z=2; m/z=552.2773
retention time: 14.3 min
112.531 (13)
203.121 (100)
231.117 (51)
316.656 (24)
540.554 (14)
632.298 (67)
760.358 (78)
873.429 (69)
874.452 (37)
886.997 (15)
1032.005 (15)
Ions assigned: y6 = 632.298; y6^2 = 316.656; y8 = 760.358; y9 = 873.429; b2 = 231.117; a2 = 203.121
Peptide matches:
- MVLGAPDTSGR | 0.90
Formula: C45H78N14O16S
Calculated monoisotopic mass: 1102.5441 Da
Share of listed intensity explained: 81%
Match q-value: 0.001
Species: Eubacterium maltosivorans
Observed mass: 1102.540 Da
Residues whose order the peaks leave open: M1-V2, G4-A5, P6-R11

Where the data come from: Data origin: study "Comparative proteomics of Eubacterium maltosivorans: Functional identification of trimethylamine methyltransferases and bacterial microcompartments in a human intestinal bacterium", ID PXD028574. Source organism: Eubacterium maltosivorans. Recorded for this sample: material: cells; medium: basal medium with 2.5 g/L peptone and 2.5 g/L yeast extract; treatment: betaine; dose: 20 mM; time: late exponential phase. Digest: trypsin. Setup: Orbitrap Exploris 480, HCD.